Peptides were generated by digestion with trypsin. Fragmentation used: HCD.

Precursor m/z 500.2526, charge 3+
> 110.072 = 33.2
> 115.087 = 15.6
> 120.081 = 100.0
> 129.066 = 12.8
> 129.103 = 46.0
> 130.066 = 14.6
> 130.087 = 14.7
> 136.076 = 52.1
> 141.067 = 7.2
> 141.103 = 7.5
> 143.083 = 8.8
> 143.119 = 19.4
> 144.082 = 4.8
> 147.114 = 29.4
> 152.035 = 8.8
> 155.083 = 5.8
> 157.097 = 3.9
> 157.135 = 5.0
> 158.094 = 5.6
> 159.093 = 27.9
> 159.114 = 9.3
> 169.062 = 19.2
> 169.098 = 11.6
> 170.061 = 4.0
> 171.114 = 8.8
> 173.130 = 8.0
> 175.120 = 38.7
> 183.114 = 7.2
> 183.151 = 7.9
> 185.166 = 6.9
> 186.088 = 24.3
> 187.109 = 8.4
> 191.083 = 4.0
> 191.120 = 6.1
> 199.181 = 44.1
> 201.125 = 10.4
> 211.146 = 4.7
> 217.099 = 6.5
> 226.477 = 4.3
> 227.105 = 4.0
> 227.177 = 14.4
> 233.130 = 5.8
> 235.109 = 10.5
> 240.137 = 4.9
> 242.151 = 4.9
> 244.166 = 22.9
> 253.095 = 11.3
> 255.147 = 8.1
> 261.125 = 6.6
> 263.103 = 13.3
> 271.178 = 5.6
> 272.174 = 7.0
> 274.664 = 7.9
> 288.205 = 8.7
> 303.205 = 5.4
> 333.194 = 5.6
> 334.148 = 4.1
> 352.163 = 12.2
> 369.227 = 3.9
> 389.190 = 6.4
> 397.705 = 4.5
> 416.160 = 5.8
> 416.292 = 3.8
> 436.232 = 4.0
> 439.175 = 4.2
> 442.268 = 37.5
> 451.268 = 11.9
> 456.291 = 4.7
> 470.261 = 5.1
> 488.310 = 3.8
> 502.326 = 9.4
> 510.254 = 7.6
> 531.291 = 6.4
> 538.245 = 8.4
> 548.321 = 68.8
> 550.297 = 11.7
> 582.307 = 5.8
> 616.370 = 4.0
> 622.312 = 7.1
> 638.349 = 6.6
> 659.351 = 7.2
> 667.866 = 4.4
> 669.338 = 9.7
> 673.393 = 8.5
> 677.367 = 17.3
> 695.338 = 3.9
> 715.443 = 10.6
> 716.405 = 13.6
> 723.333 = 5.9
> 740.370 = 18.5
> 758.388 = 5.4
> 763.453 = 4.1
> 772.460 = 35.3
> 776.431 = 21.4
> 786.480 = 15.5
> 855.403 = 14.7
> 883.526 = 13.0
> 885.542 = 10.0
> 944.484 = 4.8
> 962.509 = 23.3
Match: GQVDHWVEPYIR, probability 0.70; alternatively GQVDHWVEPYLR, probability 0.30
These differ only by I and L, which have the same mass.
Neutral mass: 1497.736 Da
Labelled peaks for the leading candidate: immonium H (110.072), immonium Y (136.076), a2 (158.094), immonium W (159.093), b2-NH3 (169.062), y1 (175.120), b2 (186.088), y2-NH3 (271.178), y4^2 (274.664), y2 (288.205), internal VDH (352.163), internal DHW (439.175), y3 (451.268), y4-NH3 (531.291), internal VDHW (538.245), y4 (548.321), y5-H2O (659.351), y5 (677.367), y6 (776.431), y7 (962.509)
Apparently also in the isolation window: IPAVQELVK, 2+, precursor 498.81. Ions: y1 (147.114), b2 (211.146), y4 (488.310), y5 (616.370), b6 (638.349), y7 (786.480), y8 (883.526)